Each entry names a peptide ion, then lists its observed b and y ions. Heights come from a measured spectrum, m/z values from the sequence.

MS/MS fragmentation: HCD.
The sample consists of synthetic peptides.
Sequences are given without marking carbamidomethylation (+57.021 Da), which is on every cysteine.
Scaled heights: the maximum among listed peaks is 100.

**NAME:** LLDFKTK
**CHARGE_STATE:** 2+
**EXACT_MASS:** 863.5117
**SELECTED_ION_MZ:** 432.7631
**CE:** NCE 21
        Mass    intensity   assignment
     147.113            4           y1
     227.175           31           b2
     248.160            3           y2
     319.679            2        y5 2+
     342.202            5           b3
     376.221            8        y6 2+
     523.324           11           y4
     638.351          100           y5
     718.413            1           b6
     751.435           23           y6

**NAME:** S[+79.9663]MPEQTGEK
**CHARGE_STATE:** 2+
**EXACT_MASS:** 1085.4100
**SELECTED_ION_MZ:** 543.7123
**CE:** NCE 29
        Mass    intensity   assignment
     147.113            2           y1
     299.046            1           b2
     333.177            1           y3
     394.693          100        y7 2+
     434.225            3           y4
     460.213            2        y8 2+
     562.283            4           y5
     691.326            9           y6
     788.378           71           y7
     919.419            2           y8

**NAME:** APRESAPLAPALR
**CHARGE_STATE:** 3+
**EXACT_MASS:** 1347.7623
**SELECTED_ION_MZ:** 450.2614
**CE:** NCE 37
        Mass    intensity   assignment
     169.097           19           b2
     175.119           27           y1
     228.650           26        y4 2+
     271.140            2        b5 2+
     288.203            8           y2
     306.659            2        b6 2+
     355.185           17        b7 2+
     359.240           24           y3
     369.237            2        y7 2+
     454.241            2           b4
     456.293          100           y4
     527.330           45           y5
     541.273           30           b5
     612.310           71           b6
     640.414           20           y6
     709.363            2           b7
     737.467            6           y7
     822.447           14           b8
     893.484            3           b9

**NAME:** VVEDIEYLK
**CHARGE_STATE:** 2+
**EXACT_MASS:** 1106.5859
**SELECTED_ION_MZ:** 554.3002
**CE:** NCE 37
        Mass    intensity   assignment
     147.113           46           y1
     199.144           78           b2
     260.197           53           y2
     328.187            4           b3
     423.260           81           y3
     443.214            4           b4
     552.303           44           y4
     665.387           43           y5
     780.414           36           y6
     909.456          100           y7
    1008.525           24           y8

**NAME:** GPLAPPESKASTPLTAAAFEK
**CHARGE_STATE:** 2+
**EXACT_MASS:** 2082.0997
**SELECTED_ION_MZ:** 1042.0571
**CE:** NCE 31
        Mass    intensity   assignment
     155.081           12           b2
     268.166           21           b3
     276.155            4           y2
     339.203           14           b4
     423.224            8           y3
     436.255            5           b5
     494.261            9           y4
     565.298            5           y5
     636.335            3           y6
     662.351            5           b7
     737.383            4           y7
     795.430            5       b17 2+
     824.433            4       y16 2+
     872.959          100       y17 2+
     908.478            8       y18 2+
     947.520           10           y9
     948.515            8          b10
    1048.567            3          y10
    1135.599            4          y11
    1136.595            6          b12
    1206.636            5          y12
    1334.731            3          y13
    1421.763            4          y14
    1589.853            4          b17
    1647.859            4          y16
    1744.912            5          y17

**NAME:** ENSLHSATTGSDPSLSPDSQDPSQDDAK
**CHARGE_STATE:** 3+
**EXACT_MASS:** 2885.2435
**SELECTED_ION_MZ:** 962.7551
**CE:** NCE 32
        Mass    intensity   assignment
     147.113            4           y1
     218.150           10           y2
     244.093            3           b2
     331.125            3           b3
     333.177            5           y3
     380.677            2        y7 2+
     448.204           12           y4
     576.262            5           y5
     581.268           10           b5
     600.760            5       b12 2+
     651.776           26       y12 2+
     663.294            5           y6
     668.300            9           b6
     692.802            4       b14 2+
     695.292            9       y13 2+
     739.337           11           b7
     760.347          100           y7
     792.860            2       b16 2+
     840.385            9           b8
     841.387            5       b17 2+
     843.876            6       y16 2+
     875.374           21           y8
     941.432            5           b9
     942.416            3       b19 2+
     998.454            3          b10
    1003.433            3           y9
    1006.446            2       b20 2+
    1085.486            8          b11
    1090.465           19          y10
    1200.513           48          b12
    1205.492            8          y11
    1222.028            1       y24 2+
    1302.544           52          y12
    1384.598            5          b14
    1389.576           19          y13
    1497.682            4          b15
    1502.661            2          y14
    1584.714            4          b16
    1589.693            2          y15

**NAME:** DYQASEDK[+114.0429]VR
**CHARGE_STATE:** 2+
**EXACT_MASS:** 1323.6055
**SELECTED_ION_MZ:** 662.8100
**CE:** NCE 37
        Mass    intensity   assignment
     175.119           34           y1
     274.187           15           y2
     279.098           37           b2
     407.156           26           b3
     424.217            2        y6 2+
     478.193            6           b4
     516.325           48           y3
     631.352           35           y4
     760.395           24           y5
     847.427           86           y6
     918.464          100           y7
    1046.522           19           y8

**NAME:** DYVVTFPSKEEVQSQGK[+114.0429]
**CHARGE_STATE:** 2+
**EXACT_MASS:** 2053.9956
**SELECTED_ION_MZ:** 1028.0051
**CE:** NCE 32
        Mass    intensity   assignment
     261.156           39           y1
     279.098          100           b2
     318.177           61           y2
     378.166           85           b3
     446.236            4           y3
     477.234           18           b4
     533.268           22           y4
     578.282           16           b5
     648.311            1       b11 2+
     661.326            9           y5
     665.833           10       y11 2+
     725.350            4           b6
     739.368            4       y12 2+
     760.395            7           y6
     822.403            2           b7
     839.426            2       y14 2+
     889.437            5           y7
    1018.480            7           y8
    1146.575            6           y9
    1166.573            4          b10
    1233.607            5          y10
    1295.615           12          b11
    1330.660           65          y11
    1394.684            5          b12
    1477.728           15          y12
    1522.742            4          b13
    1578.776           14          y13
    1609.774            2          b14
    1677.844            5          y14
    1737.833            1          b15

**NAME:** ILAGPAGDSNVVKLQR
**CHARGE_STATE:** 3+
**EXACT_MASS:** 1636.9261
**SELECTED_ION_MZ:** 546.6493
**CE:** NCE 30
        Mass    intensity   assignment
     175.119            5           y1
     227.175           36           b2
     298.213            5           b3
     303.178            6           y2
     355.234            1           b4
     416.262            7           y3
     472.288            2        y8 2+
     529.801            2        y9 2+
     544.357            8           y4
     558.312           19       y10 2+
     593.831           16       y11 2+
     642.357           58       y12 2+
     670.868           58       y13 2+
     706.386          100       y14 2+
     732.414            2       b15 2+
     742.493            2           y6
     762.928           14       y15 2+
     856.536            2           y7
     943.568            8           y8
    1058.595            4           y9
    1115.617           13          y10
    1186.654            5          y11